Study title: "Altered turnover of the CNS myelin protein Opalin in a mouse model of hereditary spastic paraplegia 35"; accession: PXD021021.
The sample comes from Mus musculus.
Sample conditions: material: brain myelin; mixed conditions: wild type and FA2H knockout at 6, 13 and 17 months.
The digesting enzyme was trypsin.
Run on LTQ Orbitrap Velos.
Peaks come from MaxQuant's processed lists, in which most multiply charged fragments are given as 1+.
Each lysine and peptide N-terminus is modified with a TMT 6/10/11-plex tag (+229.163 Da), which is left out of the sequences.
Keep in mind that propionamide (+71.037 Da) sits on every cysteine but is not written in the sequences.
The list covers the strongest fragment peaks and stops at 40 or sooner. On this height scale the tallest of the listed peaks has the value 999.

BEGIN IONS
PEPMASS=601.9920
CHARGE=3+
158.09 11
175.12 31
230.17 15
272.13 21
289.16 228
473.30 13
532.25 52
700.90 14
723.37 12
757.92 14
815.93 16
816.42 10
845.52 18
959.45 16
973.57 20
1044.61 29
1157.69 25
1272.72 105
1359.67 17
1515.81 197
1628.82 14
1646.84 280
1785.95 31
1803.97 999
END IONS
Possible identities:
1. EKEGAALDQDNR: almost certain
Elemental formula: C69[13C]8H128N20[15N]2O27
Monoisotopic mass: 1802.9528 Da
Mass error: +0.7 ppm
Intensity explained: 81%
From protein: Microtubule-associated protein 1A (Map1a, Q9QYR6)
Organism: Mus musculus
Stretches of unproven order: E1-E3, G4-A5
Annotation: 158.09 y1-NH3+, 175.12 y1+, 230.17 whole tag, 272.13 y2-NH3+, 289.16 y2+, 532.25 y4+, 700.90 b9++, 845.52 b3+, 959.45 y9+, 973.57 b5+, 1044.61 b6+, 1157.69 b7+, 1272.72 b8+, 1515.81 b10+, 1803.97 prec+